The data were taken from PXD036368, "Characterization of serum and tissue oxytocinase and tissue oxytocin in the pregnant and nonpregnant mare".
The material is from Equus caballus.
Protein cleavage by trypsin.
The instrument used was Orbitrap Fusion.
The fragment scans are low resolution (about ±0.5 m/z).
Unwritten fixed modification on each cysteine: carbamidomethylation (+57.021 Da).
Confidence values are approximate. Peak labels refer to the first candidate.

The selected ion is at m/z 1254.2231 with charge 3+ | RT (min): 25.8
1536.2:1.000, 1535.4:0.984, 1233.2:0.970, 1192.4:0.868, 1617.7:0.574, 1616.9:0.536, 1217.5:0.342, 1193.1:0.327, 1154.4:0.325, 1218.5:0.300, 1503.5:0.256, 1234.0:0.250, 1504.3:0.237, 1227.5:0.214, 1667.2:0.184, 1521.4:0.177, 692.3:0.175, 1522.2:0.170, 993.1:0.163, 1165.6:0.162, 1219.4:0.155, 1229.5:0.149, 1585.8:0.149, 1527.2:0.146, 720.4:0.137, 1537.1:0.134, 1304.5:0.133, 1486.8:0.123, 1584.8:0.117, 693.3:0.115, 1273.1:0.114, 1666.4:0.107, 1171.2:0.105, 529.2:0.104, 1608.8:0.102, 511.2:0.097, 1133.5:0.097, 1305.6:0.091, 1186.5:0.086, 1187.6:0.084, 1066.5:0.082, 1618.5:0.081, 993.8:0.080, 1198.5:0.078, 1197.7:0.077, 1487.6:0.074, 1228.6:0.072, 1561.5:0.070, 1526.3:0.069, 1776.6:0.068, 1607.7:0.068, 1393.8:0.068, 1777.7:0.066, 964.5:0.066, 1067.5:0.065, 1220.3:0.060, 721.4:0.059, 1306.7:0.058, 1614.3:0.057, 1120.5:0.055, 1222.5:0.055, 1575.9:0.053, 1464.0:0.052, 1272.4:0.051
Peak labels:
720.4: y6+
964.5: y8+ +ED
1120.5: y10+ +GV
1217.5: y11+ +P
1304.5: y12+ +S
1561.5: y14+ +EQ
1066.5: y19++
1197.7: y21++ +YV
1393.8: y24++ +QYT
1486.8: y26++ +GE
1535.4: y27++ +P
1616.9: y28++ +Y
1666.4: y29++ +V
1192.4: y31+++ +DK
529.2: b5+
692.3: b6+ +Y
1272.4: b22++
1464.0: b26++
1521.4: b27++ +D
1526.3: y27-H2O++
1607.7: y28-H2O++
511.2: b5-H2O+
993.1: y18++ or b17++
721.4: y6+ M+1
1218.5: y11+ M+1
1305.6: y12+ M+1
Sequence: ADDKVYPGEQYTYVM(ox)HASQEQSPGVEDANCVTR
Est. probability: 0.99
Also possible: none
Formula: C158H238N44O59S2
Calculated mass: 3759.6417 Da
Error: +1.5 ppm
Share of listed intensity explained: 42%
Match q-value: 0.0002
From protein: Ceruloplasmin (CP, F6PQ46)
Residues whose order the peaks leave open: A1-D2, D3-K4, G8-E9, Q10-T12, Y13-V14, M15-Q19, E20-Q21, G24-V25, A28-R33